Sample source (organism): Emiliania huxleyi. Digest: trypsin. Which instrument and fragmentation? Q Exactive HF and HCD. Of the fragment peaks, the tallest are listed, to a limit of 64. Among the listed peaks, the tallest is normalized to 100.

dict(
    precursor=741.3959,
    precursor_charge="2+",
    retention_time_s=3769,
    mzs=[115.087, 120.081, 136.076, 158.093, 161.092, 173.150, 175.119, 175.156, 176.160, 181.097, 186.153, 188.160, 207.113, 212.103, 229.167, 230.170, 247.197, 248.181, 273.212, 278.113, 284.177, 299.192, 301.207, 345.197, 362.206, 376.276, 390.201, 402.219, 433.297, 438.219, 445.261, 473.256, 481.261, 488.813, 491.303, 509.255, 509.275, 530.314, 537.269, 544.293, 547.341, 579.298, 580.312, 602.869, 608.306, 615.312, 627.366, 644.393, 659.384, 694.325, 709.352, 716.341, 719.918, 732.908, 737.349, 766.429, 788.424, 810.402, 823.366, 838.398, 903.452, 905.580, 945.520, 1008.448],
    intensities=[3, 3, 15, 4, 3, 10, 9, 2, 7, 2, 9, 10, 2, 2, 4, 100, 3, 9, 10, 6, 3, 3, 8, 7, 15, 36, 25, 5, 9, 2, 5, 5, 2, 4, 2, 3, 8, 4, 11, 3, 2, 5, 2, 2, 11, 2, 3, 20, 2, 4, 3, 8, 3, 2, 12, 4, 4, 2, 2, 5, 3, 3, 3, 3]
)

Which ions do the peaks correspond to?
120.081 immonium F | 230.170 intact tag | 362.206 a1 | 376.276 y1 | 390.201 b1 | 433.297 y2 | 509.275 a2 | 530.314 y3-17 | 537.269 b2 | 547.341 y3 | 580.312 a3 | 608.306 b3 | 627.366 y4-17 | 644.393 y4 | 709.352 a4 | 737.349 b4 | 810.402 a5 | 838.398 b5 | 945.520 y7

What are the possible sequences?
(+229.16)-C(+57.02)FAETPNGK(+229.16) (prob. 0.99)

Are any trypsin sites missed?
Count: 0.

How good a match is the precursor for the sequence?
The mass error is +1.5 ppm, as the calculated m/z is 741.3948.

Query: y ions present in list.
y1, y2, y3, y4 and y7.

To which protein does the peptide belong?
Uncharacterized protein (EHUX00137_LOCUS27535, A0A7S3WMI9), residues 977 to 985; number of other genes with the same peptide: 2.